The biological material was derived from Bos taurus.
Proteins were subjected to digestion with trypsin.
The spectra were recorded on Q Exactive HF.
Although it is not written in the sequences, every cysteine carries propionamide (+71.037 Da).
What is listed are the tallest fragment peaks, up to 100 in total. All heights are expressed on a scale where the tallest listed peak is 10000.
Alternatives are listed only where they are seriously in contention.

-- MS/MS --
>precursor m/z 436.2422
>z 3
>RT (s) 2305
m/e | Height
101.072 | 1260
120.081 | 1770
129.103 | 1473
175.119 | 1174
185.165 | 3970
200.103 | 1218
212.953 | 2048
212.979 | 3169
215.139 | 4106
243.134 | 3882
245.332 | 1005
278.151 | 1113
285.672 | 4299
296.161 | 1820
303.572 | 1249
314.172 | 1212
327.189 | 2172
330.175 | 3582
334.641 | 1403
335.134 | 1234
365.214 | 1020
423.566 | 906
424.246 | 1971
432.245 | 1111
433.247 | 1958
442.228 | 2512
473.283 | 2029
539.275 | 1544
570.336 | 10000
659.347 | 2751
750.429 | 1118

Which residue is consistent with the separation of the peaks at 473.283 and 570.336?
Observed 97.053, residue mass 97.053, matched to proline (P).

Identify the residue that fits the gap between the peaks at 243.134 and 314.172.
The interval measures 71.038 and matches alanine (A), residue mass 71.037.

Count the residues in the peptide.
A total of 12 residues.

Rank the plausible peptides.
LEAQPPTPGQLR
P(correct): 0.99

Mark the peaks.
imm Q 101.072
y1 175.119
internal-AQ 200.103
a2 215.139
b2 243.134
y5++ 285.672
b3-H2O 296.161
b3 314.172
y6-H2O++ 327.189
y8-H2O++ 424.246
y8++ 433.247
b4 442.228
y4 473.283
y5 570.336
y7-H2O 750.429

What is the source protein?
Transmembrane protein 65 (TMEM65, Q0VCH8), residues 100 to 111.

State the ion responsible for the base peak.
The signal at m/z 570.336 is annotated y5: the last 5 residues (PGQLR), charge 1+.